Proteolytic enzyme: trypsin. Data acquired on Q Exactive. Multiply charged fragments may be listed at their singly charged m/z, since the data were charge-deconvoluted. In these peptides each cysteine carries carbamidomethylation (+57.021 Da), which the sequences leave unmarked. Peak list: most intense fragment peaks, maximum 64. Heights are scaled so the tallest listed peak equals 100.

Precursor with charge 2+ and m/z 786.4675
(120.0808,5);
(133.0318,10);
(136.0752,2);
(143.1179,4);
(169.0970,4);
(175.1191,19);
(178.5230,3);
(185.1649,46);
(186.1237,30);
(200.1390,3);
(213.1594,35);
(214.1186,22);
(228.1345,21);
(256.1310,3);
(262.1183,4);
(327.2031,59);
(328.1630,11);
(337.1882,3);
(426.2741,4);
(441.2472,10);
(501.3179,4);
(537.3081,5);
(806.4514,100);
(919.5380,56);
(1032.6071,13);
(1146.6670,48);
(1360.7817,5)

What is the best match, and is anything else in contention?
VINVNLIGTFNVIR, 0.99

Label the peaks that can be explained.
mz,ion
120.0808,immonium F
175.1191,y1
185.1649,a2
186.1237,NV-28 internal
200.1390,IN-28 internal
213.1594,b2
214.1186,NV internal
228.1345,IN internal
262.1183,FN internal
327.2031,b3
328.1630,NVN internal
426.2741,b4
441.2472,INVN internal
501.3179,y4
806.4514,y7
919.5380,y8
1032.6071,y9
1146.6670,y10

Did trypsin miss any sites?
No, none.

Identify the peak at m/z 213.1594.
Peak at m/z 213.1594, assigned b2: the first 2 residues (VI), charge 1+.

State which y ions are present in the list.
y1, y4, y7, y8, y9 and y10.